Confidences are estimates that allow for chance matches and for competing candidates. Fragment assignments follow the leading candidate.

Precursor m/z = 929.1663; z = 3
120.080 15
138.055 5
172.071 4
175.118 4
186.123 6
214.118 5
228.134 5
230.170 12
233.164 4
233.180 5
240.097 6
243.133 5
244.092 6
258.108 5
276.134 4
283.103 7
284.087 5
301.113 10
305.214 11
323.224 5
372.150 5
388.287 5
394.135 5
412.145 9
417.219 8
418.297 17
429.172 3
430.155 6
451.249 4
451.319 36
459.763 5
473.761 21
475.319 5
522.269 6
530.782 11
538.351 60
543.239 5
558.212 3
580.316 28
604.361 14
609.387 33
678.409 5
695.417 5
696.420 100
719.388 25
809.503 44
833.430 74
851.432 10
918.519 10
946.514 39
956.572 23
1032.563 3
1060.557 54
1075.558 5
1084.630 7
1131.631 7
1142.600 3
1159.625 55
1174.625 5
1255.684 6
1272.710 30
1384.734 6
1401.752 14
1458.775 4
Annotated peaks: 120.080 F immonium, 172.071 int(GN), 186.123 int(NV-CO), 214.118 int(NV), 228.134 int(NI), 240.097 int(EQ-H2O), 243.133 int(VE(+14.02)), 244.092 int(NE), 258.108 int(EQ), 276.134 int(QF), 283.103 int(GNE-H2O), 301.113 int(GNE), 305.214 whole tag, 372.150 int(NEQ), 418.297 b1, 429.172 int(GNEQ), 451.319 y1, 475.319 b2, 538.351 y2, 604.361 b3, 609.387 y3, 678.409 y4-H2O, 696.420 y4, 719.388 b4, 809.503 y5, 833.430 b5, 918.519 a6, 946.514 b6, 956.572 y6, 1032.563 a7, 1060.557 b7, 1084.630 y7, 1131.631 a8, 1142.600 b8-NH3, 1159.625 b8, 1384.734 y10, 1401.752 b10, 1458.775 b11
Best hit: (+304.21)-LGEDNINVVE(+14.02)GNEQFISASK(+304.21) [45%]

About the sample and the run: Source organism: Homo sapiens. The protein sample was treated with trypsin for digestion. Peptides were fragmented with HCD and the spectra were recorded on Orbitrap Exploris 480.